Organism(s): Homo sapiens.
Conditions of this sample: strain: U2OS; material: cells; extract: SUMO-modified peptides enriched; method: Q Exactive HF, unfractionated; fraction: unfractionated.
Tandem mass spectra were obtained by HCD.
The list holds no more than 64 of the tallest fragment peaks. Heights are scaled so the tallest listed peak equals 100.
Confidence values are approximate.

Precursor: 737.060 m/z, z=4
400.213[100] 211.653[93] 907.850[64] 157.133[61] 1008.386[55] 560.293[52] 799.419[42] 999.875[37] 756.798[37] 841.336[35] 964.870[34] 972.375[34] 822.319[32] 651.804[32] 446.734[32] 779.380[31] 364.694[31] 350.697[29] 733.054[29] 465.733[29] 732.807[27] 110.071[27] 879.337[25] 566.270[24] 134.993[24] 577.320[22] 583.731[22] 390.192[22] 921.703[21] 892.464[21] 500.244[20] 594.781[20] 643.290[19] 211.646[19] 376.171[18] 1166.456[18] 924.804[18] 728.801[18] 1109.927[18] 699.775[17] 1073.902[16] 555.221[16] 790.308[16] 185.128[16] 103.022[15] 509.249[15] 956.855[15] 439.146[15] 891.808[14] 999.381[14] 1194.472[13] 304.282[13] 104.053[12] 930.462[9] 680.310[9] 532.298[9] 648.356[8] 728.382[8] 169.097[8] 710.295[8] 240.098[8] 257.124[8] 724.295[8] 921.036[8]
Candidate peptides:
#1 ALTHHPAAMSNGNMNTMGHMMEMMGSR | 0.99
Molecular formula: C116H189N39O37S7
Calculated monoisotopic mass: 2944.2152 Da
Share of listed intensity explained: 68%
Cleavages seen: 16 of 26
Organism: Homo sapiens
Neutral mass: 2944.211 Da
Residues the ladder does not order: A1-L2, T3-H5, P6-A7, T16-M17, E22-R27
Peak labels: {"710.295": "y_6", "841.336": "y_7", "972.375": "y_8", "555.221": "y_9(2+)", "1166.456": "y_10", "583.731": "y_10(2+)", "699.775": "y_12(2+)", "756.798": "y_13(2+)", "822.319": "y_14(2+)", "879.337": "y_15(2+)", "907.850": "y_16(2+)", "964.870": "y_17(2+)", "1008.386": "y_18(2+)", "1073.902": "y_19(2+)", "921.036": "y_25(3+)", "185.128": "b_2", "560.293": "b_5", "728.382": "b_7", "364.694": "b_7(2+)", "799.419": "b_8", "400.213": "b_8(2+)", "930.462": "b_9", "465.733": "b_9(2+)", "509.249": "b_10(2+)", "566.270": "b_11(2+)", "594.781": "b_12(2+)", "651.804": "b_13(2+)", "999.381": "y_18-H2O(2+)", "999.875": "y_18-NH3(2+)", "500.244": "b_10-H2O(2+)", "643.290": "b_13-NH3(2+)", "157.133": "a_2", "532.298": "a_5", "732.807": "prec-NH3(4+)", "169.097": "int. PA", "376.171": "int. THH", "104.053": "immonium M", "110.071": "immonium H", "733.054": "prec-NH3(4+) 13C"}